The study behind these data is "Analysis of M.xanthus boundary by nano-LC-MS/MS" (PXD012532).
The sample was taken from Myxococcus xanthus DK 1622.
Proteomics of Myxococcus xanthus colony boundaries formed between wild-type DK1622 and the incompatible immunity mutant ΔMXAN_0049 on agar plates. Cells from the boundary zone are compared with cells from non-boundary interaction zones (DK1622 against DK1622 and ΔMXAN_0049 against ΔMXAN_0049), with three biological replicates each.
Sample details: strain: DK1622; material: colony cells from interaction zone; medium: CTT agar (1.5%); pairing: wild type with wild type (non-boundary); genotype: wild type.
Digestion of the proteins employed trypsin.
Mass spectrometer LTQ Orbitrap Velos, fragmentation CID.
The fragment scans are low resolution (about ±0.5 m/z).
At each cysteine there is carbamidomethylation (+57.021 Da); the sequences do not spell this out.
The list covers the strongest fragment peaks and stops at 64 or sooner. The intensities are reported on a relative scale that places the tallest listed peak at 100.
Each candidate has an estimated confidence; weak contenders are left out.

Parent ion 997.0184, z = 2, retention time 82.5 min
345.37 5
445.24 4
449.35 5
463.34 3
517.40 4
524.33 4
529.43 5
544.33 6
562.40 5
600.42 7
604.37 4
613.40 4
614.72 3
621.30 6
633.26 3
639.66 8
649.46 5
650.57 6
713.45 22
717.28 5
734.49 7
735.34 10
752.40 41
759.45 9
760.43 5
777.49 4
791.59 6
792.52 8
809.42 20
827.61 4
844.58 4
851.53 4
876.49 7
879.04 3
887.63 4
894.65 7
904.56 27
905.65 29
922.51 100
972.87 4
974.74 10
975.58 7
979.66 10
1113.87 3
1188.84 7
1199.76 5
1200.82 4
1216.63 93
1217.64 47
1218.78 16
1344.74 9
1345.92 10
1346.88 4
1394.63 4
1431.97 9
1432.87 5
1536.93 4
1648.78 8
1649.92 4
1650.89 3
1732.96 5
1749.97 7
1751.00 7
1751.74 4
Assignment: SFVDLSKPENFEAAITPK
Match confidence: 99%
Also possible: none found
Precursor error: +0.9 ppm
Intensity explained: 38%
Backbone bonds with an ion: 9 of 17
Neutral mass: 1992.022 Da
Termini: one end was not made by the enzyme
Order not fixed by the main ion series: S1-D4, P8-N10, F11-E12, A14-I15, P17-K18
Fragment ions: 1216.63 = y11; 1217.64 = y11 M+1; 1345.92 = y12 M+1; 759.45 = b7-H2O; 1344.74 = y12; 1431.97 = y13; 1648.78 = b15; 876.49 = y8; 600.42 = y6; 1751.00 = b16 M+1; 1749.97 = b16; 621.30 = a6; 544.33 = b5-H2O; 529.43 = y5; 1432.87 = y13 M+1; 449.35 = b4; 1732.96 = b16-NH3; 562.40 = b5; 649.46 = b6; 345.37 = y3; 1649.92 = b15 M+1; 777.49 = b7